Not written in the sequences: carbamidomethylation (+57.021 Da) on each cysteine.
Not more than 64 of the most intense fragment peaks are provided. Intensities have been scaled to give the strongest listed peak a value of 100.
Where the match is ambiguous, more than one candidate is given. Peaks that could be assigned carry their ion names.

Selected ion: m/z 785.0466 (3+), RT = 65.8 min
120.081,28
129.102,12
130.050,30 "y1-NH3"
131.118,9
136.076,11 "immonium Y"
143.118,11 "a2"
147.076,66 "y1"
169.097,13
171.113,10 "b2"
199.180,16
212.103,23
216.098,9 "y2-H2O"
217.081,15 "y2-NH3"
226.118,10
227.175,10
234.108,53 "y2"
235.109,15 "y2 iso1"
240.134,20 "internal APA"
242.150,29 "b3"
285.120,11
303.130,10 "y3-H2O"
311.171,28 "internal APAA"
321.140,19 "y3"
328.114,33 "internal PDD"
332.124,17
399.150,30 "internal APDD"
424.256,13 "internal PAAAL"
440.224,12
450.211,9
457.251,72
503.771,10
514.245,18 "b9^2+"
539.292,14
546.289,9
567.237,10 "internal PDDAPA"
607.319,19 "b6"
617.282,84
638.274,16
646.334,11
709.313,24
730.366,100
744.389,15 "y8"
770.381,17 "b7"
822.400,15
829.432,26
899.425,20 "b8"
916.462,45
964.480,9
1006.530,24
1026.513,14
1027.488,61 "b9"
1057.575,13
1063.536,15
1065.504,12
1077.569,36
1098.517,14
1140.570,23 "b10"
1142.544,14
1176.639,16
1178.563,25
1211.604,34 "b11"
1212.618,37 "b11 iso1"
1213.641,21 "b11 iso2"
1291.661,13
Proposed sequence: GLADHLYEQLAPDDAPAAALSSQ, 0.99
Chemical formula: C102H157N27O37
Calculated mass: 2352.1234 Da
Mass error: -2.3 ppm
Bonds covered: 12 of 22
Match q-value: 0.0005
Taxon: Mycobacterium tuberculosis
Precursor neutral mass: 2352.118 Da
Residues whose order the peaks leave open: G1-L2, D4-L6, P12-A15, P16-L20

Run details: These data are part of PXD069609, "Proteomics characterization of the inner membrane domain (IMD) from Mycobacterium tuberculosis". The sample was obtained from Mycobacterium tuberculosis TBR27. Conditions of this sample: material: inner membrane domain fraction; medium: Middlebrook 7H9 with OADC. The digesting enzyme was trypsin. MS instrument: Q Exactive.